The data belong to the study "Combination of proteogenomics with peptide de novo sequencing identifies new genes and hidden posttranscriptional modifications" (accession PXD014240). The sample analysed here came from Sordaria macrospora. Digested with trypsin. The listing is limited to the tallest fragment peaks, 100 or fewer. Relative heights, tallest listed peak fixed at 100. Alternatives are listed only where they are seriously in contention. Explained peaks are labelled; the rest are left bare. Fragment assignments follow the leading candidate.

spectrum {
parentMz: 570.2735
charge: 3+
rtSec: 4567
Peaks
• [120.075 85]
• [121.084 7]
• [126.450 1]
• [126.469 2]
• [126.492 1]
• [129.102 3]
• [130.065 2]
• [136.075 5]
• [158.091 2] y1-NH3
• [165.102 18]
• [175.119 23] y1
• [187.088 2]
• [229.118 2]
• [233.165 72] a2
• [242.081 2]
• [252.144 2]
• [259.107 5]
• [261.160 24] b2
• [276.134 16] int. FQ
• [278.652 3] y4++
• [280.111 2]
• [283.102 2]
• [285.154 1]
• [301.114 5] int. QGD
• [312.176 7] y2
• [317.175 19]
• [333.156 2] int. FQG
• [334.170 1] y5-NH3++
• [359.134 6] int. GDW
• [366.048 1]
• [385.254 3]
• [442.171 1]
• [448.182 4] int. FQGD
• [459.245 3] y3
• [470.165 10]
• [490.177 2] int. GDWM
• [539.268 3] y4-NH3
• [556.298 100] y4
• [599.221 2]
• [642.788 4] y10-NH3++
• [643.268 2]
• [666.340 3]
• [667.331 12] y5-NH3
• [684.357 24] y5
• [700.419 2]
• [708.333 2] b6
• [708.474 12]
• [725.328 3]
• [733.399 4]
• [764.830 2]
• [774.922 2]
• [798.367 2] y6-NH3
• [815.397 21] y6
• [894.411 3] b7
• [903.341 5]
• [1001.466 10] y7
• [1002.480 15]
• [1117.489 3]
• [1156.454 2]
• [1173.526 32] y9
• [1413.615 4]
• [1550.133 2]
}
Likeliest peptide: FLFQGDWMQPFHR, 0.99
PTMs: none | Chemical formula: C82H109N21O18S | Calculated mass: 1707.7980 Da | Mass error: +0.4 ppm | Bond coverage: 9 of 12 | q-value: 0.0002 | Species: Sordaria macrospora | Cleavage: one end was not made by the enzyme | Order not fixed by the main ion series: F1-L2, F3-Q4, G5-D6